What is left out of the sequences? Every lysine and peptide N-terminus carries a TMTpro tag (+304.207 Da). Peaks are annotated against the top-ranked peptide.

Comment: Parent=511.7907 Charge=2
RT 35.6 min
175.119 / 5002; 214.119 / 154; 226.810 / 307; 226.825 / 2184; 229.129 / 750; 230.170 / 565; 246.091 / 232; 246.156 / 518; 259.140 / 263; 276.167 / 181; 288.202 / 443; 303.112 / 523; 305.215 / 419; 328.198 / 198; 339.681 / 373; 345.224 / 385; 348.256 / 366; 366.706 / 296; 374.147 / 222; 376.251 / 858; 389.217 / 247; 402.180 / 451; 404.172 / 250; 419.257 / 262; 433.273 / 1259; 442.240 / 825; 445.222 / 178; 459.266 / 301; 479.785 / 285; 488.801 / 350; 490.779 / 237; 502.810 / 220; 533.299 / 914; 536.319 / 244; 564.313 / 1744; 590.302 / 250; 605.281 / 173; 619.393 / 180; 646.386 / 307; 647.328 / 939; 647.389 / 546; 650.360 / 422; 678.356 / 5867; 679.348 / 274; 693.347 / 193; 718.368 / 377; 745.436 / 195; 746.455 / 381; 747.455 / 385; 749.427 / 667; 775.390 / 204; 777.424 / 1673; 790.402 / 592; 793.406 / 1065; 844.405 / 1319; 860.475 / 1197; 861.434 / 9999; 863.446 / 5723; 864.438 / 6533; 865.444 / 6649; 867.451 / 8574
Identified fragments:
175.119: y1+
229.129: y2-NH3+
246.156: y2+
303.112: internal GMN
305.215: intact tag
328.198: y3-NH3+
345.224: y3+
348.256: a1+
376.251: b1+
402.180: internal GMNV
433.273: b2+
442.240: y4-NH3+
459.266: y4+
536.319: a3+
564.313: b3+
590.302: y5+
647.328: y6+
650.360: a4+
678.356: b4+
749.427: a5+
777.424: b5+
Peptide: AGMNVAR
Confidence in the match: near certain, 99%
PTMs: only the fixed ones; Molecular formula: C36[13C]7H76N12[15N]2O12S; Theoretical neutral mass: 1021.5663 Da; Share of listed intensity explained: 31%; Cleavages seen: 6 of 6; From protein: Pyruvate kinase (pykA, Q6MLB5); Location: 29-35; Order taken from the database: none

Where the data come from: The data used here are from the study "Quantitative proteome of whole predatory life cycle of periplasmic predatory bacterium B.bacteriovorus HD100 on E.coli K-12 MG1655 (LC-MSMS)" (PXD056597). The biological source of the sample is Bdellovibrio bacteriovorus HD100. Conditions of this sample: strain: HD100 and K-12 MG1655; material: cell pellet; genotype: wild type; medium: Ca/HEPES buffer. Digest: trypsin. The spectra were recorded on Orbitrap Fusion Lumos.